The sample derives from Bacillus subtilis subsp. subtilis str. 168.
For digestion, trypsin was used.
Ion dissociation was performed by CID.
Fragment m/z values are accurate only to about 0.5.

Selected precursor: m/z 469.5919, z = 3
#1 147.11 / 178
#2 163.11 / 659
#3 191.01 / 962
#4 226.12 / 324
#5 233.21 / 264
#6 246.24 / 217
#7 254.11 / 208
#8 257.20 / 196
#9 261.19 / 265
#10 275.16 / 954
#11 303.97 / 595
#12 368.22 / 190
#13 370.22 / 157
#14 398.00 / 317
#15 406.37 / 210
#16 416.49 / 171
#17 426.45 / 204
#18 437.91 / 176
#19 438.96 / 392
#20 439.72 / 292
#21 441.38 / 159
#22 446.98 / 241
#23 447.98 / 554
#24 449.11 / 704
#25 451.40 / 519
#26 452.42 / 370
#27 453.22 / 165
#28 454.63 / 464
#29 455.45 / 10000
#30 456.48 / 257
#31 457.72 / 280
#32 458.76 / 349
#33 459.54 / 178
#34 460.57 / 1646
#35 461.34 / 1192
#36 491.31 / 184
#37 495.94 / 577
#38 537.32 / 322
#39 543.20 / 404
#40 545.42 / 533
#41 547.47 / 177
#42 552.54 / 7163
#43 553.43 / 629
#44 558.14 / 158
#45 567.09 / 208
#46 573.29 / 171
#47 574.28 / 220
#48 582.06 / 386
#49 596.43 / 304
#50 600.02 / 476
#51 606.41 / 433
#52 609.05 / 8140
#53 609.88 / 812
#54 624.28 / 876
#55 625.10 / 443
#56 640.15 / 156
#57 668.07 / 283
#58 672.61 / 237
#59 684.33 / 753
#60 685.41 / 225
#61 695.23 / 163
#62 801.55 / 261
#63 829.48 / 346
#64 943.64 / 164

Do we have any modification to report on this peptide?
Yes. Mods: carbamylation on the N-terminus.

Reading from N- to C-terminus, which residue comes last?
Lysine [K].

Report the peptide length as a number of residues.
11 residues long.

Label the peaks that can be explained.
275.16 [y2], 606.41 [y5], 495.94 [y8^2], 552.54 [y9^2], 609.05 [y10^2], 191.01 [b1], 801.55 [b6], 458.76 [b7^2], 163.11 [a1]

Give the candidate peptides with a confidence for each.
{"[Carbamyl]-FIIRVEDTDKK": 0.85}

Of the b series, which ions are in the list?
b1, b6 and b7.

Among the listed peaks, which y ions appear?
y2, y5, y8, y9 and y10.